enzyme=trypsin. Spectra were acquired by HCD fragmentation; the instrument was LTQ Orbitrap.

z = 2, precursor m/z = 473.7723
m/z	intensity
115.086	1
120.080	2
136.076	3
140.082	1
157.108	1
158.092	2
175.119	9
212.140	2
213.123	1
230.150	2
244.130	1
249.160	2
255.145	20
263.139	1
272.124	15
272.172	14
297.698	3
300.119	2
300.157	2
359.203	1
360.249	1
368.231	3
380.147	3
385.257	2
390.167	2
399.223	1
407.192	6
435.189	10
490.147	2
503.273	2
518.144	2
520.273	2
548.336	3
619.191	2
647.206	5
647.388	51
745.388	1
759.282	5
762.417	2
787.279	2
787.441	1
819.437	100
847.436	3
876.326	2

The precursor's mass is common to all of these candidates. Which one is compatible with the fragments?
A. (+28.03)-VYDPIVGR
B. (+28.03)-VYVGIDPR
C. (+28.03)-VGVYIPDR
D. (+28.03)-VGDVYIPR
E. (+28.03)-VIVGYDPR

Answer: D
Matched b and y ions: 2 for A, 3 for B, 3 for C, 8 for D and 3 for E.

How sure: 90%
Fragment matches: 175.119 is y1; 272.172 is y2; 385.257 is y3; 647.388 is y5; 762.417 is y6; 819.437 is y7; 300.157 is b3; 399.223 is b4; 157.108 is y1-H2O; 158.092 is y1-NH3; 255.145 is y2-NH3; 368.231 is y3-NH3; 745.388 is y6-NH3; 263.139 is internal VY; 272.124 is internal GDV; 435.189 is internal GDVY; 136.076 is imm Y